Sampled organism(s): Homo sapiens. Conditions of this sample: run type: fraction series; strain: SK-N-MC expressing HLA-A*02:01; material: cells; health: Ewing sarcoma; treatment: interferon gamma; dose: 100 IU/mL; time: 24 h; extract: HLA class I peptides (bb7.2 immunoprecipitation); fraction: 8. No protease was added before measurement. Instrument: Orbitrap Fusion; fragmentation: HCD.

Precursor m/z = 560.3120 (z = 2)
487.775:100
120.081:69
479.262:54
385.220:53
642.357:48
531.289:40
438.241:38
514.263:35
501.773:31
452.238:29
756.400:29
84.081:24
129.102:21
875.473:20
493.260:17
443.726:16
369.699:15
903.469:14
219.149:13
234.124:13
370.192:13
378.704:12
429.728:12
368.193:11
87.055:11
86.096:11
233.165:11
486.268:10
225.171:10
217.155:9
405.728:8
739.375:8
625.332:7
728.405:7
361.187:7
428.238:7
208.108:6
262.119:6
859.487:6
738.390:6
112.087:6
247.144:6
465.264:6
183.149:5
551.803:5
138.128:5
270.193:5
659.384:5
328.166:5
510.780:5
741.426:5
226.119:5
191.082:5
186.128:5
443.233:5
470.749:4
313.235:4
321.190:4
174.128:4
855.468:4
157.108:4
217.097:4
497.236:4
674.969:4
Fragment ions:
217.16,y2
270.19,b2
385.22,b3
514.26,b4
642.36,b5
756.40,b6
378.70,b6(2+)
903.47,b7
452.24,b7(2+)
501.77,b8(2+)
368.19,b3-NH3
497.24,b4-NH3
625.33,b5-NH3
738.39,b6-H2O
739.38,b6-NH3
369.70,b6-H2O(2+)
370.19,b6-NH3(2+)
443.23,b7-H2O(2+)
443.73,b7-NH3(2+)
493.26,b8-NH3(2+)
486.27,a4
728.41,a6
875.47,a7
551.80,precursor-NH3(2+)
219.15,int. FV-CO
234.12,int. NF-CO
247.14,int. FV
262.12,int. NF
361.19,int. NFV
84.08,K-NH3 immonium
86.10,L/I immonium
87.06,N immonium
112.09,R-NH3 immonium
120.08,F immonium
Interpretation: RIDEKNFVV
Confidence: 99%
Elemental formula: C50H82N14O15
Calculated mass: 1118.6084 Da
Error: +0.9 ppm
Order not shown by the fragments: R1-I2